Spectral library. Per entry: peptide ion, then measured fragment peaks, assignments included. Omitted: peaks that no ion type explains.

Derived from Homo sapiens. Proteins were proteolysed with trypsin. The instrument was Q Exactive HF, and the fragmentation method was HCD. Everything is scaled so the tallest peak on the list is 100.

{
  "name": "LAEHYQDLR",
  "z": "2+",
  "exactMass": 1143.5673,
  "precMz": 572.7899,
  "data": [[110.071, 11, "immonium H"], [157.133, 9, "a2"], [158.091, 2, "y1-NH3"], [175.118, 8, "y1"], [185.128, 11, "b2"], [239.113, 1, "internal-EH-CO"], [249.097, 7, "internal-EH-H2O"], [267.108, 9, "internal-EH"], [271.175, 3, "y2-NH3"], [273.134, 2, "internal-HY-CO"], [288.202, 100, "y2"], [301.128, 3, "internal-HY"], [314.170, 1, "b3"], [338.145, 4, "internal-AEH"], [403.229, 5, "y3"], [407.157, 2, "internal-YQD"], [412.160, 2, "internal-EHY-H2O"], [416.208, 32, "y6++"], [423.234, 8, "a4"], [429.190, 1, "b7++"], [430.171, 2, "internal-EHY"], [451.229, 12, "b4"], [471.725, 13, "y7-H2O++"], [480.729, 12, "y7++"], [501.209, 1, "internal-AEHY"], [514.260, 1, "y4-NH3"], [516.248, 21, "y8++"], [531.287, 16, "y4"], [544.214, 12, "internal-HYQD"], [563.784, 3, "precursor-H2O++"], [586.297, 5, "a5"], [614.291, 8, "b5"], [677.323, 2, "y5-NH3"], [694.350, 48, "y5"], [742.350, 3, "b6"], [814.379, 1, "y6-NH3"], [831.408, 24, "y6"], [839.366, 1, "b7-H2O"], [840.354, 1, "b7-NH3"], [857.376, 35, "b7"], [942.446, 2, "y7-H2O"], [960.450, 17, "y7"], [970.460, 2, "b8"], [1031.486, 6, "y8"]]
}
Estimated confidence: very high